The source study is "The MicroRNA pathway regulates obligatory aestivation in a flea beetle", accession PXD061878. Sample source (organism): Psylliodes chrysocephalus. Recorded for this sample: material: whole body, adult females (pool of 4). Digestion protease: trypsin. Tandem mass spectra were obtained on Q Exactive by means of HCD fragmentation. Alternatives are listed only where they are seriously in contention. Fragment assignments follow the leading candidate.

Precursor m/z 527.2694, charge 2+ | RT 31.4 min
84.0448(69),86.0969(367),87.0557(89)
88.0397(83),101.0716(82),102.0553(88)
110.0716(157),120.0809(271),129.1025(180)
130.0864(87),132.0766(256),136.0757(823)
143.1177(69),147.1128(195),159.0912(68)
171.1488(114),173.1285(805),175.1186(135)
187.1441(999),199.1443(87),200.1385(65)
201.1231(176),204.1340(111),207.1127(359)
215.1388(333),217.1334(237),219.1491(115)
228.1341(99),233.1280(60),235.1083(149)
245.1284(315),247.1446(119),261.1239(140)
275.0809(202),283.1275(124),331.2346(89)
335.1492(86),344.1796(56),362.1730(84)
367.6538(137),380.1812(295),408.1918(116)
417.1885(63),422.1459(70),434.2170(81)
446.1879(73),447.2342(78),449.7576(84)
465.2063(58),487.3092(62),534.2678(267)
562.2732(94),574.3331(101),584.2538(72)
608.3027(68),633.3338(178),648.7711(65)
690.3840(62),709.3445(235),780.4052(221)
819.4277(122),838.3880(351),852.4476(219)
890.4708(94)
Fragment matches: 147.1128: y1 | 331.2346: y3 | 690.3840: y6 | 819.4277: y7 | 890.4708: y8 | 235.1083: b2 | 129.1025: y1-H2O | 130.0864: y1-NH3 | 207.1127: a2 | 84.0448: imm E-H2O | 86.0969: imm L/I | 102.0553: imm E | 136.0757: imm Y
Sequence: YAEEVMALK, confident, 99%
Modified residues: none; Cleavages seen: 5 of 8; Protein: Phospholipase A-2-activating protein (PSYICH_LOCUS15306, A0A9P0DDT2); Residues the ladder does not order: E4-M6, A7-L8